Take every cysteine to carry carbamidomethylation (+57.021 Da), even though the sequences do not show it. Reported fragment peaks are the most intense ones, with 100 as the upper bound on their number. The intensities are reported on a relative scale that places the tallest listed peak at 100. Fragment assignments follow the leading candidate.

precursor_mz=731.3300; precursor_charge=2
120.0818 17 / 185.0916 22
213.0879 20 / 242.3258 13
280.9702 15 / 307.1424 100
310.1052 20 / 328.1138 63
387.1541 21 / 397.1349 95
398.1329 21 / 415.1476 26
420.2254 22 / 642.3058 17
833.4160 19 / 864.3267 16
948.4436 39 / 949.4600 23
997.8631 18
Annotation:
| m/z | ion |
|---|---|
| 307.1424 | y2 |
| 420.2254 | y3 |
| 833.4160 | y7 |
| 948.4436 | y8 |
| 213.0879 | b2 |
| 328.1138 | b3 |
| 415.1476 | b4 |
| 310.1052 | b3-H2O |
| 397.1349 | b4-H2O |
| 185.0916 | a2 |
Proposed peptide: (+26.02)-EGDSVDGQDLICK - fairly confident, 90%
PTMs: an acetaldehyde adduct on the N-terminus; Theoretical neutral mass: 1460.6453 Da; From protein: Pyruvate carboxylase (KXV57_001557, A0A8H4IDC9); Species: Aspergillus fumigatus; Observed mass: 1460.645 Da

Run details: The biological source of the sample is Aspergillus fumigatus CEA10. Experimental condition: strain: CEA10; extract: SDS buffer extract. Proteins were subjected to digestion with trypsin. Instrument: Q Exactive HF.